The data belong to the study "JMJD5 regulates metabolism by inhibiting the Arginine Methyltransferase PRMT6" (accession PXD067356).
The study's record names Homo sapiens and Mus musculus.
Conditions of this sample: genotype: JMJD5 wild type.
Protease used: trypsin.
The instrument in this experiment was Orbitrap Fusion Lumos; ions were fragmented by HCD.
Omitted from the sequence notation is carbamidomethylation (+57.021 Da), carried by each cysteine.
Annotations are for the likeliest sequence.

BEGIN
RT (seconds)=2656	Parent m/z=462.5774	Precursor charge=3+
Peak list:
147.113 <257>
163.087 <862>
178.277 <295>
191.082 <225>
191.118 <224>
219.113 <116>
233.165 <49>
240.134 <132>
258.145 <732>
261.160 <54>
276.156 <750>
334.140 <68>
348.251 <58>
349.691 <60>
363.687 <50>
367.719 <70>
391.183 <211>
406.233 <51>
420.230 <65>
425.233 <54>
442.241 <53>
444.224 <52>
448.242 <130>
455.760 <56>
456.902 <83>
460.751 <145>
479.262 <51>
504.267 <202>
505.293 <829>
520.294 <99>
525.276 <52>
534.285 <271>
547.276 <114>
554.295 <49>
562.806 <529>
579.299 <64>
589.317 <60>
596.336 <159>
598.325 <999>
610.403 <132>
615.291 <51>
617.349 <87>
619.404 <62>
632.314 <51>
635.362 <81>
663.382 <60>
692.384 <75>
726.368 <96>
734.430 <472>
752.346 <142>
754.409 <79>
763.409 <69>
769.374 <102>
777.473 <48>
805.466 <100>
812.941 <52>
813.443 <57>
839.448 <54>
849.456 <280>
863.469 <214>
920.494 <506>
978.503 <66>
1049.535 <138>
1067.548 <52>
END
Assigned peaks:
147.113: y1
163.087: a1
191.082: b1
258.145: y2-H2O
276.156: y2
391.183: y3
442.241: internal-ADVR
455.760: y7 2+
456.902: p-NH3 3+
479.262: internal-HLLD
504.267: y4
505.293: y8 2+
547.276: b9-NH3 2+
554.295: y9-NH3 2+
562.806: y9 2+
589.317: y10-H2O 2+
598.325: y10 2+
615.291: b5-NH3
617.349: y5
632.314: b5
752.346: b6-NH3
754.409: y6
769.374: b6
Candidates:
1. (+43.01)-FADVRHLLDEK	high
Monoisotopic mass: 1384.7099 Da
Precursor mass error: +0.3 ppm
Explained intensity: 57%
Bonds covered: 10 of 10